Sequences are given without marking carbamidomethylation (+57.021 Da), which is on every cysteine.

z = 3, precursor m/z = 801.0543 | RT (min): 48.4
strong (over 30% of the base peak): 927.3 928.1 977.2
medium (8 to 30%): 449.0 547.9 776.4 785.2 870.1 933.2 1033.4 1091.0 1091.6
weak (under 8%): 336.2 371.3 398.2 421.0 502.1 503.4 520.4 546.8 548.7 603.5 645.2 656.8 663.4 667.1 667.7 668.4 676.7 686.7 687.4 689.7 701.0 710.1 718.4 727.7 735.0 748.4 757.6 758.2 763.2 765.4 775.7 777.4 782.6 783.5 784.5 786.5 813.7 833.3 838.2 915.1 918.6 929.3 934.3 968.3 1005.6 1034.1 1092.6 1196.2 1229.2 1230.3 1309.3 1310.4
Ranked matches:
1) GYDIVDIGDTFISPISM(ox)YHNK - 0.99
Mods: oxidation on M17
Calculated monoisotopic mass: 2400.1308 Da
Precursor mass error: +4.3 ppm
From protein: D-methionine-binding lipoprotein MetQ (metQ, A0A136WEB0)
Order not shown by the fragments: G1-Y2, I7-G8, D9-T10, P14-K21
Explained peaks:
1005.6: y8
546.8: y9^2
603.5: y10^2
676.7: y11^2
785.2: y13^2
870.1: y15^2
927.3: y16^2
977.2: y17^2
1033.4: y18^2
1091.0: y19^2
336.2: b3
449.0: b4
547.9: b5
833.3: b8
758.2: b7-H2O

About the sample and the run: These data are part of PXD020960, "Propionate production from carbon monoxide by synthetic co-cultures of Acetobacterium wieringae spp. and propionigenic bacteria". Species in the dataset: Acetobacterium wieringae and Anaerotignum neopropionicum DSM 3847. The digesting enzyme was trypsin. For these measurements the instrument was LTQ Orbitrap and fragmentation was done by CID. MS2 resolution: low (0.5 m/z tolerance).